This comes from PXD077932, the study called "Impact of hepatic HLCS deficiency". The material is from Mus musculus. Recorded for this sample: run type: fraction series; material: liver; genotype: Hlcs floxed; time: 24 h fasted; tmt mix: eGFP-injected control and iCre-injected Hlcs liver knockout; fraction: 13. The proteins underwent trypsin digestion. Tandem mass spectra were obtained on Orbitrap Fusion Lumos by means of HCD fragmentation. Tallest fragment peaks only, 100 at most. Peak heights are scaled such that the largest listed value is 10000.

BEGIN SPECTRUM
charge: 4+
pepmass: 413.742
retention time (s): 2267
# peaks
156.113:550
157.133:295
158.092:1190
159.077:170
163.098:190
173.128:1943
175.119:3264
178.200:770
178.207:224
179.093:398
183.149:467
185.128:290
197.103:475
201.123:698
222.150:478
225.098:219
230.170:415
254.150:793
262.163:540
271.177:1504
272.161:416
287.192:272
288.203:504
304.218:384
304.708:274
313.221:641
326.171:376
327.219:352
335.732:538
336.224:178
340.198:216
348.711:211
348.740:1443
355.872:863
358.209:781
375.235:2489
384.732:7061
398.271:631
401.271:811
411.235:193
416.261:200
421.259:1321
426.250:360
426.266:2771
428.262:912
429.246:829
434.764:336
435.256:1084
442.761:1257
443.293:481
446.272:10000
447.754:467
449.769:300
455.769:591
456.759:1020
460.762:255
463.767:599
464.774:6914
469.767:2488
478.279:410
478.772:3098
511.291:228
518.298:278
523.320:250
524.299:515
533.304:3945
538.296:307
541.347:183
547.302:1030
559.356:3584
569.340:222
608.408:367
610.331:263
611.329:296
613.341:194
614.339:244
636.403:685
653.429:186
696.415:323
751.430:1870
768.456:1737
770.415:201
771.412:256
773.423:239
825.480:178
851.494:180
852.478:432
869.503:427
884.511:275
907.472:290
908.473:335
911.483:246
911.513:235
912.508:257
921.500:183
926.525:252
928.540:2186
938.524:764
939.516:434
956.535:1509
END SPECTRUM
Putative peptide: [TMT6plex]-GRPLDTSHIASIR
How sure: 99%
Modified residues: a TMT 6/10/11-plex tag on the N-terminus; Bond coverage: 11 of 12; Protein: 5-oxoprolinase (Oplah, Q8K010); Position in protein: 66-78
What each peak is: 446.272 y4; 384.732 b5²⁺; 559.356 y5; 175.119 y1; 478.772 b7²⁺; 426.266 b2-NH3; 375.235 y3; 469.767 b7-H2O²⁺; 928.540 a7; 173.128 int(SI-CO); 751.430 b5-NH3; 768.456 b5; 956.535 b7; 271.177 y2-NH3; 158.092 y1-NH3; 435.256 b6²⁺; 547.302 b8²⁺; 428.262 y4-H2O; 429.246 y4-NH3; 254.150 int(IAS-H2O); 358.209 y3-NH3; 938.524 b7-H2O; 201.123 int(SI); 636.403 b4-NH3; 262.163 b3-NH3²⁺; 288.203 y2; 443.293 b2; 222.150 b2²⁺; 197.103 int(SH-CO); 939.516 b7-NH3; 852.478 b6-NH3; 869.503 b6; 272.161 int(IAS); 230.170 tag ion; 326.171 int(PLD); 426.250 b6-H2O²⁺; 327.219 b4²⁺; 696.415 y6; 538.296 b8-H2O²⁺; 157.133 int(IA-CO); 185.128 int(IA); 287.192 b1; 523.320 b3-NH3; 225.098 int(SH); 340.198 y6-NH3²⁺; 348.711 y6²⁺; 653.429 b4; 541.347 y5-H2O; 851.494 b6-H2O; 159.077 int(AS)